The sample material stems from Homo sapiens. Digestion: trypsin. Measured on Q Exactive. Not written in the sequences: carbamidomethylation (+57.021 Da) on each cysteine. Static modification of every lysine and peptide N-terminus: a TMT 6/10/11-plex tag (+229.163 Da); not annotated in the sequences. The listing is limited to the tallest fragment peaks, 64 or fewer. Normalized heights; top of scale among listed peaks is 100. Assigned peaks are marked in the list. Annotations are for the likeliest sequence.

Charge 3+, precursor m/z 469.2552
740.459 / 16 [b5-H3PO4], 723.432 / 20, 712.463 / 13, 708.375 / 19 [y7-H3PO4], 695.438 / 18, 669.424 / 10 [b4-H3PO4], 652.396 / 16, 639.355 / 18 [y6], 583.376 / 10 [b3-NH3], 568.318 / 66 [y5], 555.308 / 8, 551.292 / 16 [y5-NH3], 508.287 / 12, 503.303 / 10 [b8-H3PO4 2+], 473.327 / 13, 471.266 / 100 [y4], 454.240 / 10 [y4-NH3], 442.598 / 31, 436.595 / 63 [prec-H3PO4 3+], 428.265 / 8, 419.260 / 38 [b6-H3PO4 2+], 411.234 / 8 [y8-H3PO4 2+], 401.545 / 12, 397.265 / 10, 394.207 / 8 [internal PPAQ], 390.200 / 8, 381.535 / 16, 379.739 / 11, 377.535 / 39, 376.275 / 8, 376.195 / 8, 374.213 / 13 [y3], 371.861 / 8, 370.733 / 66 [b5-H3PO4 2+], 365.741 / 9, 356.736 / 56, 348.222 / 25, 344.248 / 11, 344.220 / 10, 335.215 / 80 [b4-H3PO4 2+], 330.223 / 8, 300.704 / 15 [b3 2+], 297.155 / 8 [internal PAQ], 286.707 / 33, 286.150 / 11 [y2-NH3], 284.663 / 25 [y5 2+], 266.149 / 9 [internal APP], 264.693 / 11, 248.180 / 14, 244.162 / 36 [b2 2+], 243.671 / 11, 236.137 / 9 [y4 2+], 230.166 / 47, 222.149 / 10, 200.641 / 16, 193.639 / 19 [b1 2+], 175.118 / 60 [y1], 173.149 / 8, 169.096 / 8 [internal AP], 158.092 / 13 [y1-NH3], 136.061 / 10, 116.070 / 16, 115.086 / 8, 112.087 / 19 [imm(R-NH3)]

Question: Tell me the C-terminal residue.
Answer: R, that is, arginine.

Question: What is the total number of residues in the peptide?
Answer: Peptide length = 10 residues.

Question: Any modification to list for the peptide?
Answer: Yes. Present: phosphorylation on S4.

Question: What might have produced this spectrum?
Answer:
* RTLS(+79.97)APPAQR | very high, 99%

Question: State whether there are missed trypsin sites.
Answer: Missed after R1; count 1.

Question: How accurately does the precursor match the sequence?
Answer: Since the calculated m/z is 469.2553, the error works out to -0.3 ppm.

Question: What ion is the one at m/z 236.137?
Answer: That's y4 2+ at m/z 236.137, in other words the last 4 residues (PAQR), charge 2+.